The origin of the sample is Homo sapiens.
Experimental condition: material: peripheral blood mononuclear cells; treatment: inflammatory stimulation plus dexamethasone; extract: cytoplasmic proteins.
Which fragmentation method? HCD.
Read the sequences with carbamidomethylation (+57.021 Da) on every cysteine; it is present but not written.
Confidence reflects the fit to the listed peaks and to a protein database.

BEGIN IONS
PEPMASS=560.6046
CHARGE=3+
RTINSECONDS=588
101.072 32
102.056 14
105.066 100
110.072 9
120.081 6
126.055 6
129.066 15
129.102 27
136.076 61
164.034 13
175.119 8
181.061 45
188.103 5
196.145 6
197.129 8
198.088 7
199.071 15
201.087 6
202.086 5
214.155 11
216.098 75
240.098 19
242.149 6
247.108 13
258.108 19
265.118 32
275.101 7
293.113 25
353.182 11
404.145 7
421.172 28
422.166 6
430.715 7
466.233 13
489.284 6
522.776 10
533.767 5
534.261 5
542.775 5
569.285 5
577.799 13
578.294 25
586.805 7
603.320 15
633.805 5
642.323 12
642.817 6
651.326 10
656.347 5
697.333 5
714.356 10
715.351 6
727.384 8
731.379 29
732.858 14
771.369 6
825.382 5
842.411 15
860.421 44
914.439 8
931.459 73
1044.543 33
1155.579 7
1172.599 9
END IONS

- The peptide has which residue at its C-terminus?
  A, alanine.

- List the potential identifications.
  SQYEQLAEQNRKDA (confidence 0.99)

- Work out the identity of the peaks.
  101.072 [imm Q] | 102.056 [imm E] | 136.076 [imm Y] | 188.103 [a2] | 198.088 [b2-H2O] | 199.071 [b2-NH3] | 201.087 [AE internal] | 214.155 [QL-CO internal] | 216.098 [b2] | 240.098 [EQ-H2O internal] | 242.149 [QL internal] | 258.108 [EQ internal] | 265.118 [YE-CO internal] | 275.101 [YE-H2O internal] | 293.113 [YE internal] | 421.172 [QYE internal] | 430.715 [y7^2] | 466.233 [y8^2] | 522.776 [y9^2] | 577.799 [y10-H2O^2] | 578.294 [y10-NH3^2] | 586.805 [y10^2] | 603.320 [y5] | 642.323 [y11-H2O^2] | 642.817 [y11-NH3^2] | 651.326 [y11^2] | 714.356 [y6-NH3] | 731.379 [y6] | 732.858 [y12^2] | 842.411 [y7-H2O] | 860.421 [y7] | 914.439 [y8-NH3] | 931.459 [y8] | 1044.543 [y9] | 1155.579 [y10-NH3] | 1172.599 [y10]